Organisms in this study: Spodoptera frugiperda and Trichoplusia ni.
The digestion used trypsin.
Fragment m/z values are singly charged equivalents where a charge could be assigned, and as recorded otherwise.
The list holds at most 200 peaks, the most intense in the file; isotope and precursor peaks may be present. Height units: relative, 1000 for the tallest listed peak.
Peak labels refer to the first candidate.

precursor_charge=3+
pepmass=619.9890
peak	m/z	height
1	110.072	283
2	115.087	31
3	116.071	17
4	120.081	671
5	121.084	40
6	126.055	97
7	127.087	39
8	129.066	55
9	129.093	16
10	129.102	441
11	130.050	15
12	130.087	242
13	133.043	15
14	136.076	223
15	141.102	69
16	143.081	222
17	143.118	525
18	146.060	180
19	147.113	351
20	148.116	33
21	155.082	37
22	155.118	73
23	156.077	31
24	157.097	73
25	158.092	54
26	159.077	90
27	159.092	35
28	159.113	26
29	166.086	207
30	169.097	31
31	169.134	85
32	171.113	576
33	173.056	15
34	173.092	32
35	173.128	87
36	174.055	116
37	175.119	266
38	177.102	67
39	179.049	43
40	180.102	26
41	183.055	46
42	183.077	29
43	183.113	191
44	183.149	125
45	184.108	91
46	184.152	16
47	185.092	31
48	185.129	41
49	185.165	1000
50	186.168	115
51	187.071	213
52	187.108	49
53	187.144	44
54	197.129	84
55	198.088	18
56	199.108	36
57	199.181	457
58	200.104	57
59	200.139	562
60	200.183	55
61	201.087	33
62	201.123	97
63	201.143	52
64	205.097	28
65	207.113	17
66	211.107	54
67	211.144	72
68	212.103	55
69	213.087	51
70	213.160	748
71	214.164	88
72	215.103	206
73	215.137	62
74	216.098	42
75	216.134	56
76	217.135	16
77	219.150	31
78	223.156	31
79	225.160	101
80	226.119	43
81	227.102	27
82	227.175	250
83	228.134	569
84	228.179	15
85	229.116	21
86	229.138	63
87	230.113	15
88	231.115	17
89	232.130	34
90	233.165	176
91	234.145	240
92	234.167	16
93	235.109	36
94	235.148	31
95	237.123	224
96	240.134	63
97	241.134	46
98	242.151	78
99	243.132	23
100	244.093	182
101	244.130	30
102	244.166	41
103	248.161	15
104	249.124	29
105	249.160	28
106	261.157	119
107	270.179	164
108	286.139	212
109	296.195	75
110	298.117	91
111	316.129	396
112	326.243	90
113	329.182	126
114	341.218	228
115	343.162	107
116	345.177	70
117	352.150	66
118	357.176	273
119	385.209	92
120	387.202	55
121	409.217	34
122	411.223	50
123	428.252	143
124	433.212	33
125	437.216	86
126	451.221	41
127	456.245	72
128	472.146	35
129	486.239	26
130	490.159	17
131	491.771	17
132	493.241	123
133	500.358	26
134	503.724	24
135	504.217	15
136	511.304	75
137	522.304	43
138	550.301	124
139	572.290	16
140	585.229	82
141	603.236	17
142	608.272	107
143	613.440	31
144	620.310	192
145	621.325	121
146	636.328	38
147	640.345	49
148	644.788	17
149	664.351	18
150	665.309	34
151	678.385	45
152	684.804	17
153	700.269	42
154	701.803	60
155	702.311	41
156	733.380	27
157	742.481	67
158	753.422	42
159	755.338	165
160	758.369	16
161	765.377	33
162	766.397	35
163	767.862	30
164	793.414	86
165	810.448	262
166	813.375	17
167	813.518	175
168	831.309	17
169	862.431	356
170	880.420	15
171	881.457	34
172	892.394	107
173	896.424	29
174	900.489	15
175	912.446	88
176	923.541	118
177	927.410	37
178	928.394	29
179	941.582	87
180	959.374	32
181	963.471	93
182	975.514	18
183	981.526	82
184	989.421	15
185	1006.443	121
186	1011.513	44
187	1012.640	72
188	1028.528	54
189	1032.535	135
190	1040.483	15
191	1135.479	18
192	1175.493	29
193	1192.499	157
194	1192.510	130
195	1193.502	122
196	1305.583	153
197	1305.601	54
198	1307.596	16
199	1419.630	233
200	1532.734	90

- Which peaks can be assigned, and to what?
  147.113  y1
234.145  y2
493.241  y4
608.272  y5
755.338  y6
892.394  y7
1006.443  y8
503.724  y8^2
1135.479  y9
1192.510  y10
1305.583  y11
1419.630  y12
213.160  b2
326.243  b3
129.102  y1-H2O
130.087  y1-NH3
216.134  y2-H2O
345.177  y3-NH3
173.092  y3-NH3^2
989.421  y8-NH3
644.788  y11-NH3^2
701.803  y12-NH3^2
185.165  a2
341.218  int IIN
110.072  imm. H
120.081  imm. F
121.084  imm. F M+1
148.116  y1 M+1
186.168  a2 M+1
214.164  b2 M+1
217.135  y2-H2O M+1
235.148  y2 M+1

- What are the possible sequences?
  #1 VLIINLGENHFDMQSK, 0.99

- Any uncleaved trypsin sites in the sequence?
  Missed cleavages: none.

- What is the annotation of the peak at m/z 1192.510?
  For m/z 1192.510, the assignment is y10: the last 10 residues (GENHFDMQSK), charge 1+.

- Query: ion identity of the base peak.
  m/z 185.165: a2, the first 2 residues (VL), charge 1+, minus CO.

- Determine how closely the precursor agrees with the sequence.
  The error is -0.2 ppm relative to the theoretical m/z of 619.9891.